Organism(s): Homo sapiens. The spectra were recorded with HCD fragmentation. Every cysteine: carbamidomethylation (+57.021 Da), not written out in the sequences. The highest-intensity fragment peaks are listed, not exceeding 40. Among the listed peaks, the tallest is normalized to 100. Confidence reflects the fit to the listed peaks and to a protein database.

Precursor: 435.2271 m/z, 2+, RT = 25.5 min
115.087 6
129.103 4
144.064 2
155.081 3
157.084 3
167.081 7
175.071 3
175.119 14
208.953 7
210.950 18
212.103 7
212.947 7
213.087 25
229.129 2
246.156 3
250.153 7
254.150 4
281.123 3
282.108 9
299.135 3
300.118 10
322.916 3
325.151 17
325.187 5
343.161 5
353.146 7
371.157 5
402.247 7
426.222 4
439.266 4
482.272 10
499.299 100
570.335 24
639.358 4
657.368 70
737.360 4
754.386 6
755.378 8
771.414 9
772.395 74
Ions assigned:
int(PG) 155.081
y1 175.119
b2 213.087
y2-NH3 229.129
y2 246.156
y5 2+ 250.153
int(PGV) 254.150
b3-H2O 282.108
b3 300.118
int(APGV) 325.187
a4 343.161
b4-H2O 353.146
b4 371.157
y4 402.247
p-H2O 2+ 426.222
y5-NH3 482.272
y5 499.299
y6 570.335
y7-H2O 639.358
y7 657.368
y8-H2O 754.386
y8 772.395
Suggested sequence: PN(+0.98)SAPGVAR
ID confidence: confident, 99%
Modified residues: deamidation on N2
Precursor mass error: -0.7 ppm
Matched intensity: 78%
Organism: Homo sapiens
Precursor neutral mass: 868.440 Da
Residues whose order the peaks leave open: G6-V7